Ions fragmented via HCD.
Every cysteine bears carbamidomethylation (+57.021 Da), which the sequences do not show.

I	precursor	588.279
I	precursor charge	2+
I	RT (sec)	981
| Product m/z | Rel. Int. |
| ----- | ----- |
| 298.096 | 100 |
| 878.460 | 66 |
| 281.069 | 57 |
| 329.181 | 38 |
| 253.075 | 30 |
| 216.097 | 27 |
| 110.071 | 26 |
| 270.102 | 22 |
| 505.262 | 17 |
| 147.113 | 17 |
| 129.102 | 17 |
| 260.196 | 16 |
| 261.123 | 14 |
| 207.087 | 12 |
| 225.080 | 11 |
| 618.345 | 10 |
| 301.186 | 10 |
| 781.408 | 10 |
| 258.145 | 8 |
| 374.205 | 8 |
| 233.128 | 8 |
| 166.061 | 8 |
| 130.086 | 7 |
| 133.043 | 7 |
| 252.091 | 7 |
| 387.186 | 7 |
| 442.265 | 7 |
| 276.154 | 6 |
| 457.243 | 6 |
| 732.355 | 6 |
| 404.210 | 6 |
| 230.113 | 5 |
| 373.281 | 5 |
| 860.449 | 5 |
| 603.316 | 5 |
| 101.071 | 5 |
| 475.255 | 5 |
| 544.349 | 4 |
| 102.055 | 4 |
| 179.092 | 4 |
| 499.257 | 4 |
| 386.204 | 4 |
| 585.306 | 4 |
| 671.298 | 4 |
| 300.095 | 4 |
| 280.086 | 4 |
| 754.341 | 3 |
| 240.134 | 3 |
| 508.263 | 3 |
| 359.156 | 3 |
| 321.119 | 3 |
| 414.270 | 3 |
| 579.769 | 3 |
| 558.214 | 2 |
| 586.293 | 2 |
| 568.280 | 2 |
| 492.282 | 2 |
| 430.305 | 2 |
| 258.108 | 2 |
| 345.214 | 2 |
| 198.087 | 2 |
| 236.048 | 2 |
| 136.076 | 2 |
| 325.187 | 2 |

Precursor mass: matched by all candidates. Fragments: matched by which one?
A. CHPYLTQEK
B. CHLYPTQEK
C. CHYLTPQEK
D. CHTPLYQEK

Choice A (CHPYLTQEK).

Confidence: 0.99
Peak assignments: b2 at 298.096, y7 at 878.460, imm H at 110.071, a2 at 270.102, y4 at 505.262, y1 at 147.113, y1-H2O at 129.102, int PY at 261.123, y5 at 618.345, y6 at 781.408, y2-H2O at 258.145, int PYL at 374.205, int PY-CO at 233.128, y1-NH3 at 130.086, a1 at 133.043, y3-NH3 at 387.186, y2 at 276.154, int PYLTQE at 732.355, y3 at 404.210, int TQ at 230.113, y7-H2O at 860.449, int PYLTQ at 603.316, imm Q at 101.071, int PYLT at 475.255, imm E at 102.055, y8-H2O++ at 499.257, y3-H2O at 386.204, b5 at 671.298, b2-H2O at 280.086, y8++ at 508.263, int TQE at 359.156, precursor-NH3++ at 579.769, b4 at 558.214, int QE at 258.108, imm Y at 136.076